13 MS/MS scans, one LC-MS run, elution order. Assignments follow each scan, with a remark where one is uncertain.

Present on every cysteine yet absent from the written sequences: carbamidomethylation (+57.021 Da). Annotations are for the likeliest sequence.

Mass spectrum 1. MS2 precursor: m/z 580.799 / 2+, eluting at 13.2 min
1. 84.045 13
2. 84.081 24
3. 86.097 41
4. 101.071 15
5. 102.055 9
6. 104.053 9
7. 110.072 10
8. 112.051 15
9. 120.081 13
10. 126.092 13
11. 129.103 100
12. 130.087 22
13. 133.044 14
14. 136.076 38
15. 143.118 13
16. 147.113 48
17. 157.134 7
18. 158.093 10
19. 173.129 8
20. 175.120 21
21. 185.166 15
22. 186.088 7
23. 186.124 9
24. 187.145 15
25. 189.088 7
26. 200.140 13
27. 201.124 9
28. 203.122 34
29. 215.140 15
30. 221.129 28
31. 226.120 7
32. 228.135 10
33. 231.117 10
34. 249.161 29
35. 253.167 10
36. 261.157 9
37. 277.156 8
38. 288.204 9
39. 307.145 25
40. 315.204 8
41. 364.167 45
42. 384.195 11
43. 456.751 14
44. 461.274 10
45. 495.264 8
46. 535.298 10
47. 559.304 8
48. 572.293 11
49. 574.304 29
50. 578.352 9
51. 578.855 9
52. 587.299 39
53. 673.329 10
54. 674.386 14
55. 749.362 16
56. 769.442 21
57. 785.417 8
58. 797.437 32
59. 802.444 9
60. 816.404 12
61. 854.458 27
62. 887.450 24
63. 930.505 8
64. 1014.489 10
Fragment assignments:
147.113,y1 +K
307.145,y2 +C
364.167,y3 +G
574.304,y5 +PI
587.299,b5
797.437,b7 +PI
854.458,b8 +G
1014.489,b9 +C
129.103,y1-H2O
130.087,y1-NH3
253.167,b2-NH3
559.304,a5
769.442,a7
572.293,precursor-NH3 2+
84.045,Imm-E-H2O
84.081,Imm-K-NH3
86.097,Imm-L/I
102.055,Imm-E
104.053,Imm-M
133.044,Imm-C(cam)
Sequence: IREGMPIGCK
Probability correct: 90%
Modified residues: only the fixed ones | Formula: C48H85N15O14S2 | Calculated mass: 1159.5842 Da | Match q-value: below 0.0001 | Order taken from the database: I1-M5, P6-I7

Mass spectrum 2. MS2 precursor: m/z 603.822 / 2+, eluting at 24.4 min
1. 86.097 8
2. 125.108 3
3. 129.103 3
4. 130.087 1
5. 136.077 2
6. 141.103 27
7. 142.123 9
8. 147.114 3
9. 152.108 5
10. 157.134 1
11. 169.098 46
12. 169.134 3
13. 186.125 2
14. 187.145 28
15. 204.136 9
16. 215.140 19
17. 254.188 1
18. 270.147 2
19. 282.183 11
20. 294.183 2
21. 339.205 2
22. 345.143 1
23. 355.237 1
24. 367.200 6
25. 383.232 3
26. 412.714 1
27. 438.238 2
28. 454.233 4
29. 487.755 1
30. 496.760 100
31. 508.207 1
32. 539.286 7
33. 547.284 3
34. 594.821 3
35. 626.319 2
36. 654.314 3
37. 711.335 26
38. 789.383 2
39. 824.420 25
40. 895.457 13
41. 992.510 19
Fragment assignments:
147.114,y1 +K
204.136,y2 +G
367.200,y3 +Y
438.238,y4 +A
539.286,y5 +T
654.314,y6 +D
711.335,y7 +G
824.420,y8 +I
412.714,y8 2+
895.457,y9 +A
992.510,y10 +P
496.760,y10 2+
547.284,y11 2+ +T
215.140,b2 +LT
383.232,b4 +PA
129.103,y1-H2O
130.087,y1-NH3
186.125,y2-H2O
487.755,y10-H2O 2+
294.183,b3-H2O
187.145,a2
355.237,a4
594.821,precursor-H2O 2+
141.103,int. PA-CO
169.098,int. PA
270.147,int. TPA
282.183,int. PAI
339.205,int. PAIG
345.143,int. GDTA
454.233,int. PAIGD
86.097,Imm-L/I
136.077,Imm-Y
Sequence: LTPAIGDTAYGK
Probability correct: 99%
Modified residues: none | Formula: C54H87N13O18 | Calculated mass: 1205.6292 Da | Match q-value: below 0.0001 | Order taken from the database: none

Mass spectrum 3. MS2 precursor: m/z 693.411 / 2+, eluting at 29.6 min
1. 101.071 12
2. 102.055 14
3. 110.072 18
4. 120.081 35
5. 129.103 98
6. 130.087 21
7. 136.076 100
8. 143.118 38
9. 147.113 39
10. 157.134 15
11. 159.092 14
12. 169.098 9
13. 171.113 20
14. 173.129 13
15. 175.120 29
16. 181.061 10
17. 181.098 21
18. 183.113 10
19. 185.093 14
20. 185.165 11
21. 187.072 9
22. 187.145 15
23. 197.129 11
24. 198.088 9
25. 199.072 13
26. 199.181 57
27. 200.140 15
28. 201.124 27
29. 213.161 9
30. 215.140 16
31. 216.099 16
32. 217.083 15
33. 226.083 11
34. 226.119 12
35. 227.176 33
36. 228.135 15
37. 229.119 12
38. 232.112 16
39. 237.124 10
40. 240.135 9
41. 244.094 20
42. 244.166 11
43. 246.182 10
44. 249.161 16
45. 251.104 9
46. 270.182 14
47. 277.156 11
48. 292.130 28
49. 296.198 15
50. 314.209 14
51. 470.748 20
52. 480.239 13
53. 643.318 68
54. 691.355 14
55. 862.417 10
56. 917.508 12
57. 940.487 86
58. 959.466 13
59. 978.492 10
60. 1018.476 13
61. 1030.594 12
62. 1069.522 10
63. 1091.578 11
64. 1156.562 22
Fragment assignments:
147.113,y1 +K
246.182,y2 +V
917.508,y8
1030.594,y9 +I
228.135,b2 +IN
129.103,y1-H2O
130.087,y1-NH3
200.140,a2
101.071,Imm-Q
102.055,Imm-E
120.081,Imm-F
Sequence: INKIEGQPFLVK
Probability correct: 90%
Modified residues: none | Formula: C65H108N16O17 | Calculated mass: 1384.8078 Da | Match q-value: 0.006 | Order taken from the database: I1-N2, E5-L10

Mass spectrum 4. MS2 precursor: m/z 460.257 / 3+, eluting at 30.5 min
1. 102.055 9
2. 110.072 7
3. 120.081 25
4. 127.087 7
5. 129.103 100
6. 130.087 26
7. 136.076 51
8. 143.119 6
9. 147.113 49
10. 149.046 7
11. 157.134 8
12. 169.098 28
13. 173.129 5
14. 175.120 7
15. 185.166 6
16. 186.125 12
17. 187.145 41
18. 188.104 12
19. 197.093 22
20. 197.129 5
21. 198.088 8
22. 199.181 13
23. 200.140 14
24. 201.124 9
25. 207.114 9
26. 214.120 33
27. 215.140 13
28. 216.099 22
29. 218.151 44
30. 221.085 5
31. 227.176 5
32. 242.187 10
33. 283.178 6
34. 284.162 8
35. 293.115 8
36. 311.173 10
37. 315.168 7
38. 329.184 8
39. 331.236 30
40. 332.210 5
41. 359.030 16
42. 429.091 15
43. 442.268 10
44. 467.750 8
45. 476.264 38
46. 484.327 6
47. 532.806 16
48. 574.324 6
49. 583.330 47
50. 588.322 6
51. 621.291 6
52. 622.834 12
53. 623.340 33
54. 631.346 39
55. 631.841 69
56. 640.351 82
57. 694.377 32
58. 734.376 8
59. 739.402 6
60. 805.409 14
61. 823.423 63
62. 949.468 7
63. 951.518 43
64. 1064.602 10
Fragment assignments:
147.113,y1 +K
218.151,y2 +A
331.236,y3 +L
623.340,y5 +YE
694.377,y6 +A
823.423,y7 +E
951.518,y8 +K
476.264,y8 2+
1064.602,y9 +L
532.806,y9 2+
583.330,y10 2+ +T
640.351,y11 2+ +N
214.120,b2 +VN
315.168,b3 +T
129.103,y1-H2O
130.087,y1-NH3
200.140,y2-H2O
201.124,y2-NH3
442.268,y4-H2O
805.409,y7-H2O
467.750,y8-NH3 2+
574.324,y10-H2O 2+
631.346,y11-H2O 2+
631.841,y11-NH3 2+
197.093,b2-NH3
739.402,b7-NH3
186.125,a2
187.145,int. TL-CO
188.104,int. NT-CO
197.129,int. TL-H2O
198.088,int. NT-H2O
215.140,int. TL
216.099,int. NT
242.187,int. LK
293.115,int. YE
311.173,int. NTL-H2O
329.184,int. NTL
102.055,Imm-E
136.076,Imm-Y
Sequence: VNTLKEAYELAK
Probability correct: 99%
Modified residues: none | Formula: C62H103N15O20 | Calculated mass: 1377.7504 Da | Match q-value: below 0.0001 | Order taken from the database: Y8-E9

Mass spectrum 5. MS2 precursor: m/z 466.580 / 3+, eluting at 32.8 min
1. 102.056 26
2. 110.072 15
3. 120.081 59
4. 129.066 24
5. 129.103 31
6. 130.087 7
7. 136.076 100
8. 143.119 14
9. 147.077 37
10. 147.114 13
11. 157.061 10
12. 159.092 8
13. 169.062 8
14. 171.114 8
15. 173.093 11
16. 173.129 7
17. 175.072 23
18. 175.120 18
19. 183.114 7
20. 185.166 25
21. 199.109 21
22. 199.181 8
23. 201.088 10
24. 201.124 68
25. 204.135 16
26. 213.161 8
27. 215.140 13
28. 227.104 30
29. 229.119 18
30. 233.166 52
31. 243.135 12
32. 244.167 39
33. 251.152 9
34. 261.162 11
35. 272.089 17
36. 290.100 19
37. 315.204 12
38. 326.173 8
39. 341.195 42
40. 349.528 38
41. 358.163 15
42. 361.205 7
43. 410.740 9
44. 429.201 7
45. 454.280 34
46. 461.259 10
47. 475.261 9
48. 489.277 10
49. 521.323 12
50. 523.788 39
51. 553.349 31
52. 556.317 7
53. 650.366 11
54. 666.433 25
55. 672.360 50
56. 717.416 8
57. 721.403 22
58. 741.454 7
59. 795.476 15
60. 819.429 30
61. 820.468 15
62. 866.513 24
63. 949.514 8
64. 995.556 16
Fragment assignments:
147.114,y1 +K
204.135,y2 +G
341.195,y3 +H
454.280,y4 +I
553.349,y5 +V
666.433,y6 +L
795.476,y7 +E
866.513,y8 +A
995.556,y9 +E
175.072,b2 +SS
290.100,b3 +D
129.103,y1-H2O
130.087,y1-NH3
489.277,y9-H2O 2+
157.061,b2-H2O
272.089,b3-H2O
147.077,a2
358.163,int. DIE
429.201,int. DIEA
102.056,Imm-E
110.072,Imm-H
Sequence: SSDIEAELVIHGK
Probability correct: 99%
Modified residues: none | Formula: C60H100N16O22 | Calculated mass: 1396.7198 Da | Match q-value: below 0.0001 | Order taken from the database: none
Probable co-eluting peptide: EGYPEVAEAFKR, 3+, precursor 465.90. Ions: y1 175.120, y4 521.323, y5 650.366, y6 721.403, y7 820.468, y8 949.514

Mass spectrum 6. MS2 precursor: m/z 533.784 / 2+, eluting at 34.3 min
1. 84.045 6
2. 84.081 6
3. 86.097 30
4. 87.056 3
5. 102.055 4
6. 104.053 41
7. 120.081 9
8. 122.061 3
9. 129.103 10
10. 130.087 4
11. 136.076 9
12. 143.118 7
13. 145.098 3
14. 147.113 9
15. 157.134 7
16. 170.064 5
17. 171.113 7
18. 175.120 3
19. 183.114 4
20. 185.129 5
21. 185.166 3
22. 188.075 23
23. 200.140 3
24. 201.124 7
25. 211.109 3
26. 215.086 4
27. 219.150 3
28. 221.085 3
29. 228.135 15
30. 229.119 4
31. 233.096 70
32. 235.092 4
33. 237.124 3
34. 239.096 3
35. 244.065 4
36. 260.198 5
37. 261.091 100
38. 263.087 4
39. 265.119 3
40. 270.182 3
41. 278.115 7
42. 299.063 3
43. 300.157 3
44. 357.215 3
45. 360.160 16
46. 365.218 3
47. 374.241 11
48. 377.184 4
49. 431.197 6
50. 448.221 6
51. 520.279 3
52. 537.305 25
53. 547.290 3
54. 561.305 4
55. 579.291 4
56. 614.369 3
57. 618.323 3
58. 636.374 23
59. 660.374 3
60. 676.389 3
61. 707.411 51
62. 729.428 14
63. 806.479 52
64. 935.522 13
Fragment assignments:
147.113,y1 +K
260.198,y2 +I
374.241,y3 +N
537.305,y4 +Y
636.374,y5 +V
707.411,y6 +A
806.479,y7 +V
935.522,y8 +E
261.091,b2 +ME
360.160,b3 +V
431.197,b4 +A
129.103,y1-H2O
130.087,y1-NH3
357.215,y3-NH3
520.279,y4-NH3
233.096,a2
143.118,int. VA-CO
171.113,int. VA
200.140,int. NI-CO
201.124,int. EV-CO
211.109,int. EV-H2O
228.135,int. NI
229.119,int. EV
270.182,int. VAV
278.115,int. YN
300.157,int. EVA
377.184,int. VYN
448.221,int. AVYN
84.045,Imm-E-H2O
84.081,Imm-K-NH3
86.097,Imm-L/I
87.056,Imm-N
102.055,Imm-E
104.053,Imm-M
136.076,Imm-Y
Sequence: MEVAVYNIK
Probability correct: 99%
Modified residues: none | Formula: C48H79N11O14S | Calculated mass: 1065.5529 Da | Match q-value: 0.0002 | Order taken from the database: none

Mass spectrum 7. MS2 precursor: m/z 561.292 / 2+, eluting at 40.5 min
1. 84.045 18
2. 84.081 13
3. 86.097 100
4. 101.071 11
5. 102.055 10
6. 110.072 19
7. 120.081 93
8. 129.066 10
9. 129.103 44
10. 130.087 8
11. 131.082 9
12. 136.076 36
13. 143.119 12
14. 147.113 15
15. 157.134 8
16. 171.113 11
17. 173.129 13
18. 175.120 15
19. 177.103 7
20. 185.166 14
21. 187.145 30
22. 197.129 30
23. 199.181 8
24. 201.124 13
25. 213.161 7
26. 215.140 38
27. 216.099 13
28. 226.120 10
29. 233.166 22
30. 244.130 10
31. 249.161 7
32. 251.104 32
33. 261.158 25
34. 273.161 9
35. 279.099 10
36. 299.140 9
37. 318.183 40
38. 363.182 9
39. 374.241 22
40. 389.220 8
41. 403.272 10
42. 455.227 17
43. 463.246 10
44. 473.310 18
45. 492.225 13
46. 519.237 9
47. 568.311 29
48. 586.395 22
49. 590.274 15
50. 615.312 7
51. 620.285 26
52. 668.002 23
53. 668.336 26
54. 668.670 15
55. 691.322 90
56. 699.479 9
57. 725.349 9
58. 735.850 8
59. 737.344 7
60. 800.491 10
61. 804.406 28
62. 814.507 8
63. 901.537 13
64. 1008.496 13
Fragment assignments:
175.120,y1 +R
363.182,y3 +MG
492.225,y4 +E
620.285,y5 +Q
691.322,y6 +A
804.406,y7 +I
1008.496,y9 +GF
171.113,b2 +LG
318.183,b3 +F
143.119,a2
389.220,int. GFIA
84.045,Imm-E-H2O
86.097,Imm-L/I
101.071,Imm-Q
102.055,Imm-E
120.081,Imm-F
Sequence: LGFIAQEMGR
Probability correct: 99%
Modified residues: none | Formula: C49H80N14O14S | Calculated mass: 1120.5699 Da | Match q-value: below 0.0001 | Order taken from the database: M8-G9

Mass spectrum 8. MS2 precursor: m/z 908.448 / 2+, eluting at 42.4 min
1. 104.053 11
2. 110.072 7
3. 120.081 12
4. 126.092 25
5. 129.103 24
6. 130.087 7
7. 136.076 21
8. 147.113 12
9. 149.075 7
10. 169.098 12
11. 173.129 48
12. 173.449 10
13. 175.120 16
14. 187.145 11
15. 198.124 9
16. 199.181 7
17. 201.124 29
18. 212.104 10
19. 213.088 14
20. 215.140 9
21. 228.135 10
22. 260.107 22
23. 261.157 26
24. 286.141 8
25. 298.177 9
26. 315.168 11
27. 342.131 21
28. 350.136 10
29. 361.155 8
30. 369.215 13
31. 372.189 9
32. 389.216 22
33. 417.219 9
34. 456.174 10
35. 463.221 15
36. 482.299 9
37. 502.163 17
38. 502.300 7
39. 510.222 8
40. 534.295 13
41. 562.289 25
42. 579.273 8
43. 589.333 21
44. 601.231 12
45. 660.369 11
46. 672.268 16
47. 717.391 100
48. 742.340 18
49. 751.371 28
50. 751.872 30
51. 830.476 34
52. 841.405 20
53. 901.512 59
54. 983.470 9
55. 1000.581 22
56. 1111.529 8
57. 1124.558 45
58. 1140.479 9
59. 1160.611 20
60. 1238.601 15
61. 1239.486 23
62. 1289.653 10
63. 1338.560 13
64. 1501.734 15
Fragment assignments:
147.113,y1 +K
261.157,y3 +GG
389.216,y4 +Q
502.300,y5 +I
589.333,y6 +S
660.369,y7 +A
717.391,y8 +G
830.476,y9 +I
901.512,y10 +A
1000.581,y11 +V
1160.611,y12 +C
1289.653,y13 +E
1501.734,y15 +PD
751.371,y15 2+
201.124,b2 +SL
315.168,b3 +N
129.103,y1-H2O
130.087,y1-NH3
372.189,y4-NH3
510.222,b5-NH3
173.129,a2
212.104,int. NP
213.088,int. PD
228.135,int. LN
260.107,int. CV
342.131,int. PDE
456.174,int. NPDE
502.163,int. PDEC
601.231,int. PDECV
672.268,int. PDECVA
751.872,y15 2+ iso1
Sequence: SLNPDECVAIGASIQGGK
Probability correct: 99%
Modified residues: only the fixed ones | Formula: C75H126N22O28S | Calculated mass: 1814.8833 Da | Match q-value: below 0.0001 | Order taken from the database: S1-L2, P4-D5

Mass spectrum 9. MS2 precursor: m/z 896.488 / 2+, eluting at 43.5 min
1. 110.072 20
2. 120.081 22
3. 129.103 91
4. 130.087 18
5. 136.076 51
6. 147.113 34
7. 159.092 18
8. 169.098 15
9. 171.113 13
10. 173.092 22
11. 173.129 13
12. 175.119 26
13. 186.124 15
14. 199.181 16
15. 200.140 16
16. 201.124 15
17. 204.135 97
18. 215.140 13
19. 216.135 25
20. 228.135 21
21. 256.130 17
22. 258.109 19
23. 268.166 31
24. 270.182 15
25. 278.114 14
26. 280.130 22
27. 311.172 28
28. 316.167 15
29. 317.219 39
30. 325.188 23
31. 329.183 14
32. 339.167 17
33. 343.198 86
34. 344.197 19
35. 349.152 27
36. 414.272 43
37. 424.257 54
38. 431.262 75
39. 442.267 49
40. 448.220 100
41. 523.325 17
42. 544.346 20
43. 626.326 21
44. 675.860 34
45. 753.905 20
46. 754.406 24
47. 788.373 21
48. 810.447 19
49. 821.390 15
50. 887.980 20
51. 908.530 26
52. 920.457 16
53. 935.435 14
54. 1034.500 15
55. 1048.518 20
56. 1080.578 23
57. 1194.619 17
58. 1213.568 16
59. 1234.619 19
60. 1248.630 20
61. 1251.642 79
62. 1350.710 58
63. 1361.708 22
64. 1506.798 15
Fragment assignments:
147.113,y1 +K
204.135,y2 +G
317.219,y3 +L
431.262,y4 +N
544.346,y5 +I
908.530,y8 +HNL
1080.578,y10 +GD
1194.619,y11 +N
1251.642,y12 +G
626.326,y12 2+
1350.710,y13 +V
675.860,y13 2+
1506.798,y15 +GV
753.905,y15 2+
810.447,y16 2+ +I
173.092,b2 +AT
343.198,b4 +IG
442.267,b5 +V
1248.630,b13
1361.708,b14 +I
129.103,y1-H2O
130.087,y1-NH3
186.124,y2-H2O
1234.619,y12-NH3
268.166,b3-H2O
325.188,b4-H2O
424.257,b5-H2O
523.325,b6-H2O
414.272,a5
887.980,precursor-NH3 2+
171.113,int. IG
200.140,int. NL-CO
215.140,int. TI
228.135,int. NL
270.182,int. IGV
110.072,Imm-H
754.406,y15 2+ iso1
Sequence: ATIGVVGNGDHNLINLGK
Probability correct: 75%
Lower-ranked matches: ATIGVVGNGDHNLINIGK - 20%
Leucine and isoleucine cannot be told apart here.

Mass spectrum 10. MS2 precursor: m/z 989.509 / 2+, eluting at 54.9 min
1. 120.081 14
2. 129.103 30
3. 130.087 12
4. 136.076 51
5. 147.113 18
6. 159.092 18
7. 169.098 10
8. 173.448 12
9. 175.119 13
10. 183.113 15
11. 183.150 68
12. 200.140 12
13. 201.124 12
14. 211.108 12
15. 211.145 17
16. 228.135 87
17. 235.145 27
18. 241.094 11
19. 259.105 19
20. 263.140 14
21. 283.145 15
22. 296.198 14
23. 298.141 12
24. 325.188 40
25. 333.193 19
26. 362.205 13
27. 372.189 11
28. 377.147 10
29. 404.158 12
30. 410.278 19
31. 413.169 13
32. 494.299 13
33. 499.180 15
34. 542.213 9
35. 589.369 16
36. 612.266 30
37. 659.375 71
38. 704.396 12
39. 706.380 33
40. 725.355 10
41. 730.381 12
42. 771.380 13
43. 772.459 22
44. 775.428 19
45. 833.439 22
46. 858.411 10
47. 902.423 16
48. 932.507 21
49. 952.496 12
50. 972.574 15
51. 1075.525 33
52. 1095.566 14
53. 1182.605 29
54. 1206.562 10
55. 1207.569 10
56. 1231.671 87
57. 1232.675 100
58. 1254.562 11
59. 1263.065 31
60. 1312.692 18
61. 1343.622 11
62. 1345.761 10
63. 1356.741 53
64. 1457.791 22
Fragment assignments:
147.113,y1 +K
362.205,y3 +TN
659.375,y6 +PSI
772.459,y7 +L
972.574,y9 +SI
1356.741,y13
1457.791,y14 +T
259.105,b3 +GNS
1206.562,b12
129.103,y1-H2O
130.087,y1-NH3
952.496,y18-NH3 2+
241.094,b3-H2O
404.158,b4-H2O
136.076,Imm-Y
1207.569,b12 iso1
Sequence: GNSYVTPASESILPSITNK
Probability correct: 90%
Modified residues: none | Formula: C86H140N22O31 | Calculated mass: 1977.0055 Da | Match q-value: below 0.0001 | Order taken from the database: G1-S3, Y4-V5, P7-E10, S11-I12, P14-I16, T17-N18
Probable co-eluting peptide: LNPIPAEDEQNEDDTVSYVEDASGKVK, 3+, precursor 988.13. Ions: b2 228.135, b3 325.188, y6 589.369, y7 704.396, y8 833.439, y9 932.507, y10 1095.566, y11 1182.605

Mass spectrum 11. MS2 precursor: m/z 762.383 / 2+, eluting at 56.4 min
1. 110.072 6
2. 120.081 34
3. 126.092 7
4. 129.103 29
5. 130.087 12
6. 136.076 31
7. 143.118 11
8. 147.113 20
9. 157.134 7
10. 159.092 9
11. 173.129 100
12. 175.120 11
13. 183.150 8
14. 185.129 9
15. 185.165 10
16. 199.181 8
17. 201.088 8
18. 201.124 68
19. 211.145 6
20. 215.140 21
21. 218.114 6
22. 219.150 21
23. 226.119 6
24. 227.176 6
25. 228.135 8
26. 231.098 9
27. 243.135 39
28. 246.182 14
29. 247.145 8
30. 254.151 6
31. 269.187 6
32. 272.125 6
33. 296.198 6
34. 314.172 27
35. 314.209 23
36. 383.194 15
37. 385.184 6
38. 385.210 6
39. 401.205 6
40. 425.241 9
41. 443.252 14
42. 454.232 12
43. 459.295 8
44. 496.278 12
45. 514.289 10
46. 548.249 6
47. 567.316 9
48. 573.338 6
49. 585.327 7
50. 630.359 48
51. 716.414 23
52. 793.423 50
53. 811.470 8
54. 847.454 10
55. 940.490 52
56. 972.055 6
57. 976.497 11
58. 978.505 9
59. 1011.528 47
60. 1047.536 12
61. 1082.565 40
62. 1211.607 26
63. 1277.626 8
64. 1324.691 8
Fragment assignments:
175.120,y1 +R
716.414,y6
847.454,y7 +M
976.497,y8 +E
1047.536,y9 +A
1277.626,y11 +TE
247.145,b2 +FV
219.150,a2
120.081,Imm-F
Sequence: FVTEAEMPVTMIR
Probability correct: 90%
Modified residues: none | Formula: C67H110N16O20S2 | Calculated mass: 1522.7524 Da | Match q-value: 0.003 | Order taken from the database: F1-V2, T3-E4, P8-I12
Probable co-eluting peptide: SIIEAAFYGNNVVK, 2+, precursor 762.91. Ions: y1 147.113, b2 201.124, y2 246.182, b3 314.209, b4 443.252, y4 459.295, b5 514.289, y5 573.338, b6 585.327, y6 630.359, y7 793.423, y8 940.490, y9 1011.528, y10 1082.565, y11 1211.607, y12 1324.691

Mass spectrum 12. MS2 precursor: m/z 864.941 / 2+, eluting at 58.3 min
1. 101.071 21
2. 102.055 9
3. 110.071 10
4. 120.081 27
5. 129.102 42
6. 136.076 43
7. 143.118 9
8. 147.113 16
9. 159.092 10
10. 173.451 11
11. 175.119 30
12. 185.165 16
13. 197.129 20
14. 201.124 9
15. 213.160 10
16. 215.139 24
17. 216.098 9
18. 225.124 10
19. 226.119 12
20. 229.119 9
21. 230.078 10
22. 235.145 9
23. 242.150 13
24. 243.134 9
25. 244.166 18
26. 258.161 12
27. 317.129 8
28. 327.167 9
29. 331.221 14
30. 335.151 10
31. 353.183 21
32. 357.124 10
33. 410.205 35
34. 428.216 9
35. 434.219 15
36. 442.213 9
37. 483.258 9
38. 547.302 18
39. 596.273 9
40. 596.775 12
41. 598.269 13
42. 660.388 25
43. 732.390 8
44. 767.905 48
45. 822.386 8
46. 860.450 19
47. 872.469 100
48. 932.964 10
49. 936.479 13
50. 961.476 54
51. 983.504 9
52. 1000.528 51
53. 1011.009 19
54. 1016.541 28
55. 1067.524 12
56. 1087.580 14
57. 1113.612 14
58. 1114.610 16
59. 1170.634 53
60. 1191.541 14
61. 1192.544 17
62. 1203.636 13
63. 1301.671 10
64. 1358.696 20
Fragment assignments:
175.119,y1 +R
335.151,y2 +C
434.219,y3 +V
547.302,y4 +I
660.388,y5 +I
872.469,y7 +PD
1000.528,y8 +Q
1113.612,y9 +I
1170.634,y10 +G
1301.671,y11 +M
1358.696,y12 +G
243.134,b2 +EL
428.216,b4 +QG
983.504,y8-NH3
225.124,b2-H2O
353.183,b3-H2O
410.205,b4-H2O
598.269,b6-H2O
102.055,a1
215.139,a2
185.165,int. IV-CO
201.124,int. DI-CO
213.160,int. IV
226.119,int. QP
229.119,int. DI
242.150,int. LQ
317.129,int. QGM
101.071,Imm-Q
1114.610,y9 iso1
Sequence: ELQGMGIQPDIIVCR
Probability correct: 99%
Modified residues: only the fixed ones | Formula: C73H125N21O23S2 | Calculated mass: 1727.8699 Da | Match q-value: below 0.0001 | Order taken from the database: E1-L2, P9-D10

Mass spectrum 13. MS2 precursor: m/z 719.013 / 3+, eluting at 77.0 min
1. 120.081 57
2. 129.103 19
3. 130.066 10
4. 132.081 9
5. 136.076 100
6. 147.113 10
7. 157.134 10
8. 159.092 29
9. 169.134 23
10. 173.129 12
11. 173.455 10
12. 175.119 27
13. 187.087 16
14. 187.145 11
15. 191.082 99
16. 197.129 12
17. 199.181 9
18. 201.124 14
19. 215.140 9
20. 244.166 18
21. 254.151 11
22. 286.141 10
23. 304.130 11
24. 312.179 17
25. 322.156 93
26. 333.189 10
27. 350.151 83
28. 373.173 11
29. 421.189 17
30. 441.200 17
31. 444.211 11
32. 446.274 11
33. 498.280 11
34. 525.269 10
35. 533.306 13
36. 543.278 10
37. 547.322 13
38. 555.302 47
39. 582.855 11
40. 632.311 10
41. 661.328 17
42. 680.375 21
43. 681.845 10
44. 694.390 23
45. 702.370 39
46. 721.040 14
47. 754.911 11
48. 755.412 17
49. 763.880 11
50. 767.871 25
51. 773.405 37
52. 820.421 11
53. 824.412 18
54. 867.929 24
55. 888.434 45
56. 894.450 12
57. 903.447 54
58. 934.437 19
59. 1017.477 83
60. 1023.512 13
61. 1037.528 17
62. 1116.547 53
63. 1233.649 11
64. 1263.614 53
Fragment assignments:
175.119,y1 +R
312.179,y2 +H
498.280,y4 +SV
555.302,y5 +G
702.370,y6 +F
773.405,y7 +A
888.434,y8 +D
1017.477,y9 +E
1116.547,y10 +V
1263.614,y11 +F
632.311,y11 2+
681.845,y12 2+ +V
767.871,y14 2+ +GD
824.412,y15 2+ +L
867.929,y16 2+ +S
903.447,y17 2+ +A
350.151,b2 +YW
421.189,b3 +A
894.450,y17-H2O 2+
322.156,a2
173.129,int. SL-CO
201.124,int. SL
286.141,int. LGD
373.173,int. SLGD
120.081,Imm-F
136.076,Imm-Y
159.092,Imm-W
Sequence: YWASLGDVFVEDAFGSVHR
Probability correct: 99%
Modified residues: none | Formula: C100H139N25O29 | Calculated mass: 2154.0171 Da | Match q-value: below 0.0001 | Order taken from the database: Y1-W2, G6-D7, S16-V17

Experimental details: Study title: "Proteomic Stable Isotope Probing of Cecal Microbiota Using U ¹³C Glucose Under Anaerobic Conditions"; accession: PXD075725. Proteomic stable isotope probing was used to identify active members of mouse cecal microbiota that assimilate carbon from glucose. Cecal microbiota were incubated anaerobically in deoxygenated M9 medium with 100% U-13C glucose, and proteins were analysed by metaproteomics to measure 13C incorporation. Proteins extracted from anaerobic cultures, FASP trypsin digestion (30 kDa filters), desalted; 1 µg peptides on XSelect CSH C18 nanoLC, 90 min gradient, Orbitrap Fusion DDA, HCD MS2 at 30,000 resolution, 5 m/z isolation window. The sample: organism: mouse cecal microbiota; treatment: 100% U-13C glucose labelling; medium: deoxygenated M9 medium with 0.3 g/L sodium thioglycolate; setting: anaerobic incubation. Proteins were cut into peptides with trypsin. These are HCD spectra acquired on Orbitrap Fusion Lumos.